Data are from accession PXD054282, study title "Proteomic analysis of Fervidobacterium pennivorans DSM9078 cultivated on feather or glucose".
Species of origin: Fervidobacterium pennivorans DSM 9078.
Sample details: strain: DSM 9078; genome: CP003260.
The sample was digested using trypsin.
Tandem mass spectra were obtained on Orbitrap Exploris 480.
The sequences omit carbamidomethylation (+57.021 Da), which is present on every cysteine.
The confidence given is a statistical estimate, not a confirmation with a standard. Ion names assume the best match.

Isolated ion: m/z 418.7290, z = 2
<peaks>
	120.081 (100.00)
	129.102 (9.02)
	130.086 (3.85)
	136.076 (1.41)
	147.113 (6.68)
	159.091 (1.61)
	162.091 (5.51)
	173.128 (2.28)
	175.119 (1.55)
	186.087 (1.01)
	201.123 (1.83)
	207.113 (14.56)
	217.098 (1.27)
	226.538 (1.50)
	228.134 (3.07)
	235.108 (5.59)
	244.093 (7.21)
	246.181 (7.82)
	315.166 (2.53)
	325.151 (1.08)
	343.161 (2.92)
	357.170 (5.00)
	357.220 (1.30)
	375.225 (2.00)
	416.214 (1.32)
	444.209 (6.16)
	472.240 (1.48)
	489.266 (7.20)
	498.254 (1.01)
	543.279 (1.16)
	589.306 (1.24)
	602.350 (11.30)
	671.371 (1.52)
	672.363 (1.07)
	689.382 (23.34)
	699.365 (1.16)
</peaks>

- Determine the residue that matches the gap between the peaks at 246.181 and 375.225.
  The gap amounts to 129.044; the matching residue is glutamate (E) at residue mass 129.043.

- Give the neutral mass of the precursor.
  835.443 Da, i.e. (m/z − 1.00728) × 2.

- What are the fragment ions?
  120.081 (imm F), 129.102 (y1-18), 130.086 (y1-17), 147.113 (y1), 173.128 (internal SL-28), 201.123 (internal SL), 207.113 (a2), 217.098 (b2-18), 228.134 (internal LN), 235.108 (b2), 244.093 (internal NE), 246.181 (y2), 315.166 (internal SLN), 325.151 (internal NEV-18), 343.161 (internal NEV), 375.225 (y3), 444.209 (internal SLNE), 472.240 (y4-17), 489.266 (y4), 602.350 (y5), 671.371 (y6-18), 689.382 (y6)

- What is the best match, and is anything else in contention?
  FSLNEVK
Probability correct: 0.99

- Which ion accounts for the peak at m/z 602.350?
  At m/z 602.350: y5, corresponding to the last 5 residues (LNEVK), charge 1+.

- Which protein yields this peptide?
  ABC-type dipeptide transport system, periplasmic component (Ferpe_0304, H9UAA2), residues 419 to 425.

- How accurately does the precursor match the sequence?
  The calculated value is m/z 418.7293, and the resulting error is -0.6 ppm.

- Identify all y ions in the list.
  y1, y2, y3, y4, y5 and y6.